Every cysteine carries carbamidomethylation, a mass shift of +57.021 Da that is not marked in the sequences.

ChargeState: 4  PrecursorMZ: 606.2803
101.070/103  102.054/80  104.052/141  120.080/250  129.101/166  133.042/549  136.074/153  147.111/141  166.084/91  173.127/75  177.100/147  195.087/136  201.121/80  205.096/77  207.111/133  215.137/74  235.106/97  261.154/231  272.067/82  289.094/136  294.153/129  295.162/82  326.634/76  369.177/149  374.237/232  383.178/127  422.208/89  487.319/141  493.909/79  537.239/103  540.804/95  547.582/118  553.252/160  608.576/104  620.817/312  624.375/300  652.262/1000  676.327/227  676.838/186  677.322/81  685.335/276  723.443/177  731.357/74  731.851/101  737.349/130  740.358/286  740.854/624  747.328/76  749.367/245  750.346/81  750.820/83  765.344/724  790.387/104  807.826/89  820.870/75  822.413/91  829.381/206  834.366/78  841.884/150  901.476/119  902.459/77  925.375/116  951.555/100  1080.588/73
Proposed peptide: GHVGADDLCQECEDIVHILNK
Conf.: 0.99
Elemental formula: C100H160N30O36S2
Mass error: -5.4 ppm
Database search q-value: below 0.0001
Protein's organism: Homo sapiens
Order taken from the database: G1-H2, G4-A5, D14-I15
Fragment assignments:
652.262,b7
765.344,b8
740.854,y12-NH3²⁺
133.042,C(cam) immonium
620.817,y10²⁺
624.375,y5
740.358,y12-H2O²⁺
685.335,y11²⁺
749.367,y12²⁺
374.237,y3
261.154,y2
676.327,y11-H2O²⁺
829.381,y13²⁺
723.443,y6
129.101,y1-H2O
553.252,y13³⁺
487.319,y4
147.111,y1
195.087,b2
289.094,internal-CQ
737.349,a8
294.153,b3
383.178,b8²⁺
925.375,b9
101.070,Q immonium
537.239,b6
951.555,y8
540.804,y9²⁺
422.208,b5
102.054,E immonium
326.634,b7²⁺
747.328,b8-H2O
820.870,y13-NH3²⁺
1080.588,y9

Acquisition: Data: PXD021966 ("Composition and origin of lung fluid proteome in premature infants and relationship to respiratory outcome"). The sample was sourced from Homo sapiens. Protease for the digest: trypsin. Fragment spectra were generated by HCD and measured on Q Exactive.